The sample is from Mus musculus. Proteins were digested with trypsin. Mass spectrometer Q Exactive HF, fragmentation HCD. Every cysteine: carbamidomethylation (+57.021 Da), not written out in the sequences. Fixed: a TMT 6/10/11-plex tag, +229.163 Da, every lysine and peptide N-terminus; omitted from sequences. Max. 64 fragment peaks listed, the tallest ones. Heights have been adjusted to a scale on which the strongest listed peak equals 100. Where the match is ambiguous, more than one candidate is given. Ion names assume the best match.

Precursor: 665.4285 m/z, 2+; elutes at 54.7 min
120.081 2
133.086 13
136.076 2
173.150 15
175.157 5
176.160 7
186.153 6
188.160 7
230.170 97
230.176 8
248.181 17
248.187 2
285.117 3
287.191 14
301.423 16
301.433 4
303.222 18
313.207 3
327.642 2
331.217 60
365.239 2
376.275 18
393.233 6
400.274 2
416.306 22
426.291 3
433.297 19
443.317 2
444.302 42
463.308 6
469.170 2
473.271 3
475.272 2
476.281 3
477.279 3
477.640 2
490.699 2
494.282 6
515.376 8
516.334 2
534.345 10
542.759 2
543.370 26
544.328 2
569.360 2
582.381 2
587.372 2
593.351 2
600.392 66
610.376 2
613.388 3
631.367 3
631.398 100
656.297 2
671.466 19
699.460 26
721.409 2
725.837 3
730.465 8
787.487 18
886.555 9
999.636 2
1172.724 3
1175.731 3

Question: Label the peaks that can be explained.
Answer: 376.275 = y_1 +K, 433.297 = y_2 +G, 534.345 = y_3 +T, 631.398 = y_4 +P, 730.465 = y_5 +V, 787.487 = y_6 +G, 886.555 = y_7 +V, 999.636 = y_8 +I, 331.217 = b_1 +T, 444.302 = b_2 +I, 543.370 = b_3 +V, 600.392 = b_4 +G, 699.460 = b_5 +V, 516.334 = y_3-H2O, 613.388 = y_4-H2O, 426.291 = b_2-H2O, 582.381 = b_4-H2O, 303.222 = a_1, 416.306 = a_2, 515.376 = a_3, 671.466 = a_5, 230.170 = cleaved tag

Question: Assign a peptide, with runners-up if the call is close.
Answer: TIVGVPTGK (confidence 0.99)

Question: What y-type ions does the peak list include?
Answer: y1, y2, y3, y4, y5, y6, y7 and y8.

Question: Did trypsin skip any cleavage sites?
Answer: Missed sites: 0.